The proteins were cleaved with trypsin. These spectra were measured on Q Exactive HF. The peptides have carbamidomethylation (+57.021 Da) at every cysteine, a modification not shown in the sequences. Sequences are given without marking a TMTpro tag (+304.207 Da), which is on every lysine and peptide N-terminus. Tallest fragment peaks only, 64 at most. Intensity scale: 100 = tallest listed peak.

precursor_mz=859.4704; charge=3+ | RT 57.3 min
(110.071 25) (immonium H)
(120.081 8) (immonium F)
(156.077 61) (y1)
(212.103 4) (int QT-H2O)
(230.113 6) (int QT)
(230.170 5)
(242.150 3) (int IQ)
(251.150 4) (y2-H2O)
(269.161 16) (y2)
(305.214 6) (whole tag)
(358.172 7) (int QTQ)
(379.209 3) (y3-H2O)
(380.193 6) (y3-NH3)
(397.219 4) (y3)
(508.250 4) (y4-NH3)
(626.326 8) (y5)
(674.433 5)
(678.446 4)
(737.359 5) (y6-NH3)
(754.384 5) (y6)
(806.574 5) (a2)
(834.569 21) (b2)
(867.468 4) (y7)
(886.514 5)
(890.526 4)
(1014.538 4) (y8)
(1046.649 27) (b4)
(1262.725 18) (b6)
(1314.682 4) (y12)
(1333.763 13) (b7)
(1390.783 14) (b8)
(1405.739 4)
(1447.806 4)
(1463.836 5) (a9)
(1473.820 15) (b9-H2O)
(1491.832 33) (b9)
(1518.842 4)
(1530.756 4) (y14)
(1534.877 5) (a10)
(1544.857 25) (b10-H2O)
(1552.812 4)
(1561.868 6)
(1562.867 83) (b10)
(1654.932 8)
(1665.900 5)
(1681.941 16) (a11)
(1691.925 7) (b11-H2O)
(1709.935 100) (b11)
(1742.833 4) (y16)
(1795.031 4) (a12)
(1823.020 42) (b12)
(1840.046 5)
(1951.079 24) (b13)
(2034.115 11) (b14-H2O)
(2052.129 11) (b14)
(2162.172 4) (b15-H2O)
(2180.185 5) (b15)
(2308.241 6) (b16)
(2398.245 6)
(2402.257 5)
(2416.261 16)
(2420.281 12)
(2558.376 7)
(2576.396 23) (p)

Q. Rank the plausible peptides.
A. PKPDSEAGTAFIQTQQLH
Probability: 0.99

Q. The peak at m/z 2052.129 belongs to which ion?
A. Ion: b14. m/z: 2052.129. Corresponds to the first 14 residues (PKPDSEAGTAFIQT), charge 1+.

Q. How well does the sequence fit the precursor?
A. Expected m/z 859.4703; deviation +0.1 ppm.